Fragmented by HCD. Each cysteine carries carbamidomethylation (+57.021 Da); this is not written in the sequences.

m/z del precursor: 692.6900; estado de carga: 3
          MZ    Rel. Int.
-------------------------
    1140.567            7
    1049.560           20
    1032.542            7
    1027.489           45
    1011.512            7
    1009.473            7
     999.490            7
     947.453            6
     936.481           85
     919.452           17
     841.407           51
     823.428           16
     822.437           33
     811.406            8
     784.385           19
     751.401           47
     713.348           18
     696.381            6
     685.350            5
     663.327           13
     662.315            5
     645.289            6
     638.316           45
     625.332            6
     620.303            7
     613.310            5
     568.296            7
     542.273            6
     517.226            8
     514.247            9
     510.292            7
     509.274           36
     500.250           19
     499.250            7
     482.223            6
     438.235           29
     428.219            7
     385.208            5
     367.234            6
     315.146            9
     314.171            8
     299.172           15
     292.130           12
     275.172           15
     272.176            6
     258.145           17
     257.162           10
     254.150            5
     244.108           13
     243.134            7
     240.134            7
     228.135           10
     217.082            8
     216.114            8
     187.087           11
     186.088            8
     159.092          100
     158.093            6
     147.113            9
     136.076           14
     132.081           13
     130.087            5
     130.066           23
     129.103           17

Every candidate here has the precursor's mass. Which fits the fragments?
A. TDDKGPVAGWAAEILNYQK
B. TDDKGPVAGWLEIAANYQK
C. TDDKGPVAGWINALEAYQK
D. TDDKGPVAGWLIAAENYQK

Candidate C: TDDKGPVAGWINALEAYQK. How many b and y ions match? 11 for A, 13 for B, 18 for C and 13 for D.

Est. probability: 90%
What each peak is: 129.103 y1-H2O | 130.087 y1-NH3 | 136.076 imm Y | 147.113 y1 | 158.093 internal-NA-CO | 159.092 imm W | 186.088 internal-NA | 216.114 internal-GW-CO | 217.082 b2 | 228.135 internal-IN | 243.134 internal-LE | 244.108 internal-GW | 254.150 internal-GPV | 257.162 y2-H2O | 258.145 y2-NH3 | 275.172 y2 | 292.130 internal-YQ | 299.172 internal-INA | 314.171 internal-ALE | 315.146 internal-AGW | 385.208 internal-ALEA | 438.235 y3 | 509.274 y4 | 514.247 b10++ | 517.226 b5 | 620.303 y5-H2O | 638.316 y5 | 663.327 b13++ | 685.350 a7 | 713.348 b7 | 751.401 y6 | 784.385 b8 | 811.406 b16-NH3++ | 822.437 y7 | 841.407 b9 | 919.452 y8-NH3 | 936.481 y8 | 999.490 a10 | 1009.473 b10-H2O | 1027.489 b10 | 1032.542 y9-NH3 | 1049.560 y9 | 1140.567 b11